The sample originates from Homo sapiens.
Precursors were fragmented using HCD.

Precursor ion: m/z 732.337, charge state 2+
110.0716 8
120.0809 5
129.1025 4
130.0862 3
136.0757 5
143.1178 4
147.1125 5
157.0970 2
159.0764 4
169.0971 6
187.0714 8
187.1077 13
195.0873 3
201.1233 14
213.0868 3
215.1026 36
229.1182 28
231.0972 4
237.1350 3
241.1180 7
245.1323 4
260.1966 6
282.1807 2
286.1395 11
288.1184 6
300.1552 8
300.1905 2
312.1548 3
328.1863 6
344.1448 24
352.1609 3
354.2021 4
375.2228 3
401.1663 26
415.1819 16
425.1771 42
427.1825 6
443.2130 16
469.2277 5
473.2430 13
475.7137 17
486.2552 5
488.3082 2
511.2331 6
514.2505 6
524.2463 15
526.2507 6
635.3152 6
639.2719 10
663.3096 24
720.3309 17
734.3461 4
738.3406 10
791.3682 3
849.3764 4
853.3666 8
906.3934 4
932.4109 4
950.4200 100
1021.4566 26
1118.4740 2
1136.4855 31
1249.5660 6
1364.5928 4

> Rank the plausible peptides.
1. VDIN[Deamidated]APDVDVHGPD (0.99)

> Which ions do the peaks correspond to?
231.0972 y2, 288.1184 y3, 425.1771 y4, 524.2463 y5, 639.2719 y6, 738.3406 y7, 853.3666 y8, 427.1825 y8^2+, 950.4200 y9, 475.7137 y9^2+, 1021.4566 y10, 511.2331 y10^2+, 1136.4855 y11, 1249.5660 y12, 1364.5928 y13, 215.1026 b2, 328.1863 b3, 443.2130 b4, 514.2505 b5, 213.0868 y2-H2O, 720.3309 y7-H2O, 932.4109 y9-H2O, 1118.4740 y11-H2O, 187.1077 a2, 300.1905 a3, 486.2552 a5, 159.0764 int N[Deamidated]A-CO, 169.0971 int AP, 187.0714 int N[Deamidated]A, 195.0873 int HG, 201.1233 int DI-CO, 229.1182 int DI, 237.1350 int VH, 300.1552 int IN[Deamidated]A, 312.1548 int PDV, 344.1448 int DIN[Deamidated], 352.1609 int DVH, 415.1819 int DIN[Deamidated]A, 526.2507 int PDVDV, 663.3096 int PDVDVH, 110.0716 Imm-H

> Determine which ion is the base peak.
The signal at m/z 950.4200 is annotated y9: the last 9 residues (PDVDVHGPD), charge 1+.